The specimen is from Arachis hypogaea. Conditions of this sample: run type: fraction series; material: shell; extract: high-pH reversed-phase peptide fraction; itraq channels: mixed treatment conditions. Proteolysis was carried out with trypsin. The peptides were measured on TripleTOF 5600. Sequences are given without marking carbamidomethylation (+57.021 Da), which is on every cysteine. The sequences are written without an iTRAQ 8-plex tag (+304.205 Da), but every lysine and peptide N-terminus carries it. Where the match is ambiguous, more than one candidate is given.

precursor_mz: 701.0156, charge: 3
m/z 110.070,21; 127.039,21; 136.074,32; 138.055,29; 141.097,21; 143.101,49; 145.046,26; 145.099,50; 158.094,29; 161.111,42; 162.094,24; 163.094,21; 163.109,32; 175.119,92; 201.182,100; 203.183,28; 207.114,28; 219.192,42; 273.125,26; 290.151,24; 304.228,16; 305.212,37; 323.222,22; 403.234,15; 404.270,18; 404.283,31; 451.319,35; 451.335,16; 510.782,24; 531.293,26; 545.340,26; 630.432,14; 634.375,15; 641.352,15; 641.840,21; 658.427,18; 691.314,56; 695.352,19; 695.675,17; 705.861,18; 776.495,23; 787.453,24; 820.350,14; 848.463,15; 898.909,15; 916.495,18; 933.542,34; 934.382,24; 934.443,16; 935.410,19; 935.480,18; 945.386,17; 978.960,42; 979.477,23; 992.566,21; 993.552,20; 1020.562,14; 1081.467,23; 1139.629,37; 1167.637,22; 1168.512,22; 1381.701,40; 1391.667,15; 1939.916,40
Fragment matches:
175.12 → y1
290.15 → y2
403.23 → y3
531.29 → y4
691.31 → y5
820.35 → y6
1081.47 → y8
1168.51 → y9
933.54 → b5
1020.56 → b6
510.78 → b6^2
1167.64 → b7
641.35 → b8^2
705.86 → b9^2
158.09 → y1-17
273.13 → y2-17
545.34 → b2-17
658.43 → b3-17
787.45 → b4-17
916.50 → b5-17
992.57 → a6
695.35 → precursor-17^3
305.21 → intact tag
Match: TRLEESFNECQLDR (99%)
Mods: only the fixed ones | Elemental formula: C80[13C]7H141N26[15N]O31S | Mass error: +1.8 ppm | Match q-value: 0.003 | Precursor neutral mass: 2100.025 Da | Cleavage: one end was not made by the enzyme